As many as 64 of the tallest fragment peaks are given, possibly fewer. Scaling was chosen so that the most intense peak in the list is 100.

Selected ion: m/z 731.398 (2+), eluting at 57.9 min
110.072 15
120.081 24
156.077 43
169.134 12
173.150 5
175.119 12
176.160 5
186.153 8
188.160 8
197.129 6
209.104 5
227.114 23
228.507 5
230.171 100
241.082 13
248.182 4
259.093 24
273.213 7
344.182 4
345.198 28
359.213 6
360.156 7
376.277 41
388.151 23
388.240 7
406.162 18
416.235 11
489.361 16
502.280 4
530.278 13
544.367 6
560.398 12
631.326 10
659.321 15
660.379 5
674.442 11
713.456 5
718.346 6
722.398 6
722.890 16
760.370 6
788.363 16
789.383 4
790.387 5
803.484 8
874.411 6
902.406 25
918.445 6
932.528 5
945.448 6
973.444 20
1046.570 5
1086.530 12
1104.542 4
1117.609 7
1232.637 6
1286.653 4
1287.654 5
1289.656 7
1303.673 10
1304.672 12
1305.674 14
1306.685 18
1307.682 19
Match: (tmt)-DANEENALK(tmt) - secure, 99%
Calculated monoisotopic mass: 1460.7877 Da
Matched intensity: 49%
Backbone bonds with an ion: 8 of 8
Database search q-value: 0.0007
Observed mass: 1460.781 Da
Cleavage: one end was not made by the enzyme
Stretches of unproven order: none
What each peak is:
110.072 15 ?
120.081 24 ?
156.077 43 ?
169.134 12 ?
173.150 5 ?
175.119 12 ?
176.160 5 ?
186.153 8 ?
188.160 8 ?
197.129 6 ?
209.104 5 ?
227.114 23 ?
228.507 5 ?
230.171 100 tag ion
241.082 13 ?
248.182 4 ?
259.093 24 ?
273.213 7 ?
344.182 4 ?
345.198 28 b1
359.213 6 ?
360.156 7 ?
376.277 41 y1
388.151 23 ?
388.240 7 a2
406.162 18 ?
416.235 11 b2
489.361 16 y2
502.280 4 a3
530.278 13 b3
544.367 6 ?
560.398 12 y3
631.326 10 a4
659.321 15 b4
660.379 5 ?
674.442 11 y4
713.456 5 ?
718.346 6 ?
722.398 6 prec-H2O²⁺
722.890 16 prec-NH3²⁺
760.370 6 a5
788.363 16 b5
789.383 4 ?
790.387 5 ?
803.484 8 y5
874.411 6 a6
902.406 25 b6
918.445 6 ?
932.528 5 y6
945.448 6 a7
973.444 20 b7
1046.570 5 y7
1086.530 12 b8
1104.542 4 ?
1117.609 7 y8
1232.637 6 ?
1286.653 4 ?
1287.654 5 ?
1289.656 7 ?
1303.673 10 ?
1304.672 12 ?
1305.674 14 ?
1306.685 18 ?
1307.682 19 ?

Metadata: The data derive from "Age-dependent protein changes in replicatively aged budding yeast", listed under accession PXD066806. The sample analysed here came from Saccharomyces cerevisiae. The study asks which nuclear proteins change in abundance in the earliest stages of replicative aging in budding yeast. Nuclei from young daughter cells (about 0-2 generations) and moderately aged mother cells (about 6-7 generations) from mini-chemostat aging devices were compared by TMT proteomics, with 5 biological replicates per group multiplexed together. The enzyme used for digestion was trypsin. Note that the instrument was Q Exactive.